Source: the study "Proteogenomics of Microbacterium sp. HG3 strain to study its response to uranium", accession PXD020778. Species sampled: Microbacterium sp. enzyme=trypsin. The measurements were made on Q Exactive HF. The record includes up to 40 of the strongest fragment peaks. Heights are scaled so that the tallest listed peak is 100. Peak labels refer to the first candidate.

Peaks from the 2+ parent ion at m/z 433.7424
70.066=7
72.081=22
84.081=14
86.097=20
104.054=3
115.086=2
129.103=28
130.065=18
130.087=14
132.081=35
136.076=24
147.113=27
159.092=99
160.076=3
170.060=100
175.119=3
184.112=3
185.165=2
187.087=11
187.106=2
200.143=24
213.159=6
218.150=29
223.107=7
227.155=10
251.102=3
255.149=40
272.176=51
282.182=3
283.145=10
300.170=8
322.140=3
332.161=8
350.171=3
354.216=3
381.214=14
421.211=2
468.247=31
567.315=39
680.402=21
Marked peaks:
y1: 147.11
y2: 218.15
y3: 381.21
y4: 468.25
y5: 567.32
y6: 680.40
b2: 300.17
y1-H2O: 129.10
y1-NH3: 130.09
a2: 272.18
int(LV-CO): 185.17
int(VS): 187.11
int(LV): 213.16
int(SY-CO): 223.11
int(SY): 251.10
int(SYA): 322.14
int(VSY-H2O): 332.16
int(VSY): 350.17
int(VSYA): 421.21
immonium V: 72.08
immonium K-NH3: 84.08
immonium L/I: 86.10
immonium Y: 136.08
immonium W: 159.09
Leading candidate: WLVSYAK (99%)
Modified residues: none
Molecular formula: C43H63N9O10
Theoretical neutral mass: 865.4698 Da
Precursor error: +0.5 ppm
Share of listed intensity explained: 64%
Bonds covered: 6 of 6